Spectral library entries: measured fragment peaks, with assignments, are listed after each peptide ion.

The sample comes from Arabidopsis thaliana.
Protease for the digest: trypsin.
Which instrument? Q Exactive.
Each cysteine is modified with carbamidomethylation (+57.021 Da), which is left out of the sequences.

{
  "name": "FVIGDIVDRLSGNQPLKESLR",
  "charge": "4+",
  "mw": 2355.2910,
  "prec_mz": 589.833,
  "ms2": [[421.762,94,"y7^2"],[477.276,42,"y8-17^2"],[499.959,55,"y13^3"],[504.282,80,"y4"],[571.311,45,"y10^2"],[578.300,37],[609.017,138,"y16^3"],[615.348,26,"y5-17"],[632.376,145,"y5"],[634.834,30],[642.349,20],[647.365,91,"y17^3"],[660.356,74],[666.369,531,"y18^3"],[684.392,16],[698.051,95],[704.061,999,"y19^3"],[716.377,16],[741.411,46],[745.461,87,"y6"],[749.428,85,"y13^2"],[759.410,28],[769.422,22],[798.430,59,"y14-17^2"],[806.945,96,"y14^2"],[825.470,23,"y7-17"],[842.516,501,"y7"],[847.967,93,"y15-17^2"],[856.475,290,"y15^2"],[870.439,20],[913.018,161,"y16^2"],[962.019,54,"y17-17^2"],[970.534,189,"y17^2"],[990.533,241,"y18-17^2"],[999.045,778,"y18^2"],[1027.532,80],[1127.594,53],[1140.608,128],[1155.584,91],[1240.677,60],[1268.663,151]]
}
Certainty: 99%